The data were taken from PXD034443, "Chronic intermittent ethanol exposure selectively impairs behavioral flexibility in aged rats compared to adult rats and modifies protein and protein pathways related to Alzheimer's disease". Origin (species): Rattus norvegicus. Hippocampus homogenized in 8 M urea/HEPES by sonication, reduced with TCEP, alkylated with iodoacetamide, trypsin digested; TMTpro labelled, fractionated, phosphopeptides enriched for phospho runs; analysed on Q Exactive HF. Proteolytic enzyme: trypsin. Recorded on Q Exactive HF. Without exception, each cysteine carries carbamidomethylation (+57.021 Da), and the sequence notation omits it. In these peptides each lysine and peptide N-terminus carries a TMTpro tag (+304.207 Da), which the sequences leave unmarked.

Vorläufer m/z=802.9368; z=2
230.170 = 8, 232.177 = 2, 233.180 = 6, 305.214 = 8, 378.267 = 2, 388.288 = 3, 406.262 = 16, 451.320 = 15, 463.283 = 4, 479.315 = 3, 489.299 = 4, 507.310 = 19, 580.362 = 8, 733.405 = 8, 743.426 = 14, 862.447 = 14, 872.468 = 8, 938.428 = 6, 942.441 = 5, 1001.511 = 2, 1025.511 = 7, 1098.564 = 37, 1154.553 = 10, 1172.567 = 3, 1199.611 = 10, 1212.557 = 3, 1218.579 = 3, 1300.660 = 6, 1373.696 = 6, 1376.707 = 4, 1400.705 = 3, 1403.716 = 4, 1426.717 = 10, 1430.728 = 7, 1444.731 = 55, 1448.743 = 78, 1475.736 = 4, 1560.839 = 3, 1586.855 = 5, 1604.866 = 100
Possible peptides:
* TTPEEYEK - 99%
Modified residues: only the fixed ones; Molecular formula: C59[13C]14H115N11[15N]4O24; Calculated mass: 1603.8590 Da; Precursor error: -0.0 ppm
Peak identities:
230.170 = 8 <n/a>, 232.177 = 2 <n/a>, 233.180 = 6 <n/a>, 305.214 = 8 <cleaved tag>, 378.267 = 2 <a1>, 388.288 = 3 <n/a>, 406.262 = 16 <b1>, 451.320 = 15 <y1>, 463.283 = 4 <n/a>, 479.315 = 3 <a2>, 489.299 = 4 <b2-H2O>, 507.310 = 19 <b2>, 580.362 = 8 <y2>, 733.405 = 8 <b4>, 743.426 = 14 <y3>, 862.447 = 14 <b5>, 872.468 = 8 <y4>, 938.428 = 6 <n/a>, 942.441 = 5 <n/a>, 1001.511 = 2 <y5>, 1025.511 = 7 <b6>, 1098.564 = 37 <y6>, 1154.553 = 10 <b7>, 1172.567 = 3 <n/a>, 1199.611 = 10 <y7>, 1212.557 = 3 <n/a>, 1218.579 = 3 <n/a>, 1300.660 = 6 <n/a>, 1373.696 = 6 <n/a>, 1376.707 = 4 <n/a>, 1400.705 = 3 <n/a>, 1403.716 = 4 <n/a>, 1426.717 = 10 <n/a>, 1430.728 = 7 <n/a>, 1444.731 = 55 <n/a>, 1448.743 = 78 <n/a>, 1475.736 = 4 <n/a>, 1560.839 = 3 <n/a>, 1586.855 = 5 <n/a>, 1604.866 = 100 <precursor>